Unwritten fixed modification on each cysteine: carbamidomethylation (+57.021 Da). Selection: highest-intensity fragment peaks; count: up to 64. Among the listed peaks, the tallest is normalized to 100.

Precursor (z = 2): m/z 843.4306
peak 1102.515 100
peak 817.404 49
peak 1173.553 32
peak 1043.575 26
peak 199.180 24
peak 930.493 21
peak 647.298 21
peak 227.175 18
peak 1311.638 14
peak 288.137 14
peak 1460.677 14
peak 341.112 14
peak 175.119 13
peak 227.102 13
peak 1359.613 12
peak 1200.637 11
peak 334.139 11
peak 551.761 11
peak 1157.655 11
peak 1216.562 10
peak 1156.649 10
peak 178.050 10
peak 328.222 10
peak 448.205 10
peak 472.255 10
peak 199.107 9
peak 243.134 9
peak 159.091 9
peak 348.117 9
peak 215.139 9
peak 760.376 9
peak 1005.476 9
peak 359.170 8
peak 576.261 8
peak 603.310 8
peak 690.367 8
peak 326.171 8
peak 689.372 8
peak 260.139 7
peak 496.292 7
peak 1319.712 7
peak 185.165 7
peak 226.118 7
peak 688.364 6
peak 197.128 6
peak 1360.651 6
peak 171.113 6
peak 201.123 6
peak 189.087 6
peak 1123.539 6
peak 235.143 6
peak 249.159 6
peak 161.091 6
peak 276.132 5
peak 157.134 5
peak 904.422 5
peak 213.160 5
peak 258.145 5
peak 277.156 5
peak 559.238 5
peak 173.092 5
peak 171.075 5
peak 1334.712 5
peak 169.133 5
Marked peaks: 175.12 = y1 +R, 1311.64 = y11, 276.13 = b3 +FAG, 472.26 = b5 +VP
Candidate peptides: {"FAGVPTEVIYASEFR": 0.90}
Error: +0.3 ppm | Matched intensity: 6% | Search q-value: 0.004 | Residues whose order the peaks leave open: F1-G3, T6-F14
Apparently also in the isolation window: LITWAPTWDEAVER, 2+, precursor 843.93. Ions: 227.18 = b2, 328.22 = b3, 603.31 = y5, 904.42 = y7, 1102.52 = y9, 1173.55 = y10, 1460.68 = y12

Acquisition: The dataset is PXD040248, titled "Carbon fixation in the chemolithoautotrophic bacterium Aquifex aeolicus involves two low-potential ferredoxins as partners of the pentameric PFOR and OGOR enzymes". Organism: Aquifex aeolicus. Enzymatic digestion was performed using trypsin. Mass spectrometer Q Exactive, fragmentation HCD.